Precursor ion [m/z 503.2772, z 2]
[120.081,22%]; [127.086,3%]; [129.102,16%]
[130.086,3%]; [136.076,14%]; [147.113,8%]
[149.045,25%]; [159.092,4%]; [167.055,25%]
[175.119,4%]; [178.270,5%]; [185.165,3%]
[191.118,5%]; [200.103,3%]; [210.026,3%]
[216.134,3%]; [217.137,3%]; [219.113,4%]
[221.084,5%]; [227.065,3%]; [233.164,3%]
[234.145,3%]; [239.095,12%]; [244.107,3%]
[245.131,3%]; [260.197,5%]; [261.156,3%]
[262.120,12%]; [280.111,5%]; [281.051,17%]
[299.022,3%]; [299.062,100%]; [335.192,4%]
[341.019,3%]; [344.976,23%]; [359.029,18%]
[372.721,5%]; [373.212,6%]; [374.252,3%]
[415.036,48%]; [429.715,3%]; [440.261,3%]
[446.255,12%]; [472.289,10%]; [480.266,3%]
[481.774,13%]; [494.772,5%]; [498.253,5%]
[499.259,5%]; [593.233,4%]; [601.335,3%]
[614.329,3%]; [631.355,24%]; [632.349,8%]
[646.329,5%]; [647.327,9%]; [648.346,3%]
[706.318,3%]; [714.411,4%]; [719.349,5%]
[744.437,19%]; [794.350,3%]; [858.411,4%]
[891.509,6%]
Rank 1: (+43.01)-AFLEQARK (probable)
PTMs: carbamylation on the N-terminus; Theoretical neutral mass: 1004.5403 Da; Precursor mass error: -0.5 ppm; Share of listed intensity explained: 24%; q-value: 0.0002; Source protein: Long-chain fatty acid transport protein 2 (Slc27a2, O35488); Position in protein: 58-65; Measured neutral mass: 1004.540 Da
Assigned peaks: 120.081 -> immonium F, 129.102 -> y1-H2O, 130.086 -> y1-NH3, 147.113 -> y1, 244.107 -> b2-H2O, 262.120 -> b2, 372.721 -> y6++, 374.252 -> y3, 446.255 -> y7++, 494.772 -> prec-NH3++, 614.329 -> y5-NH3, 631.355 -> y5, 744.437 -> y6, 891.509 -> y7

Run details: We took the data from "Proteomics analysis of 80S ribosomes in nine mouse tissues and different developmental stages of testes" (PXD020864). Material from Mus musculus was analysed. Proteins were proteolysed with trypsin. The measurements used Orbitrap Fusion Lumos as the mass spectrometer and HCD for fragmentation.